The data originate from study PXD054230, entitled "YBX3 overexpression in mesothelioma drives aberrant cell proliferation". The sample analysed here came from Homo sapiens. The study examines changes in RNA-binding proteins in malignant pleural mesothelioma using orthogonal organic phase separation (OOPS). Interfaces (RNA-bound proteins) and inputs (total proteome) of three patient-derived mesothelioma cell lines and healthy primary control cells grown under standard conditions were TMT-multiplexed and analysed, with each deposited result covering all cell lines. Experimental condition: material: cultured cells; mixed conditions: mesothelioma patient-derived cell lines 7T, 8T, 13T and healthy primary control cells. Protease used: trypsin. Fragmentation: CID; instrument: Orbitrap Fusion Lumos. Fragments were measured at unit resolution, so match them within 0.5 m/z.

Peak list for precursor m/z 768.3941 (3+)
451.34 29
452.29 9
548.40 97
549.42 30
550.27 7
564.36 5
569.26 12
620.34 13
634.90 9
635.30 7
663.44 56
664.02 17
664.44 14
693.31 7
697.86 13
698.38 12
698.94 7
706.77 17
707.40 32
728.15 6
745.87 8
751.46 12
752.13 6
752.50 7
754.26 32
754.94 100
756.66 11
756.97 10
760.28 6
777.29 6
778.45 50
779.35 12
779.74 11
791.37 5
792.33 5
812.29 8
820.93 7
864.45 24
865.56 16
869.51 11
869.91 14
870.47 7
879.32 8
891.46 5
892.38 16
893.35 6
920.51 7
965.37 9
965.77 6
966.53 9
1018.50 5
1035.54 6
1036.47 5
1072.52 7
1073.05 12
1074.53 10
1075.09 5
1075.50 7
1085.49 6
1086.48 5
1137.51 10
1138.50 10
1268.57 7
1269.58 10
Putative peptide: (tmtpro)-SEVMLTGDMGSLDDPK(tmtpro)
Reliability: confident, 99%
PTMs: a TMTpro tag on the N-terminus and a TMTpro tag on K16
Chemical formula: C85[13C]14H165N19[15N]4O34S2
Error: -3.3 ppm
Intensity explained: 53%
Protein: Fibronectin type III domain-containing protein 3B (FNDC3B, Q53EP0)
Order not shown by the fragments: S1-E2, T6-D8, G10-S11
Peak annotations:
y1 451.34
y1 13C 452.29
y2 548.40
y2 13C 549.42
b8++ 569.26
b3 620.34
b9++ 634.90
y3 663.44
b11-H2O++ 697.86
b11++ 706.77
b4 751.46
b12-H2O++ 754.26
y4 778.45
y4 13C 779.35
b13++ 820.93
b5 864.45
b5 13C 865.56
b14-H2O++ 869.51
y5 891.46
y14++ 892.38
y7 1035.54
y7 13C 1036.47
b8 1137.51
b9 1268.57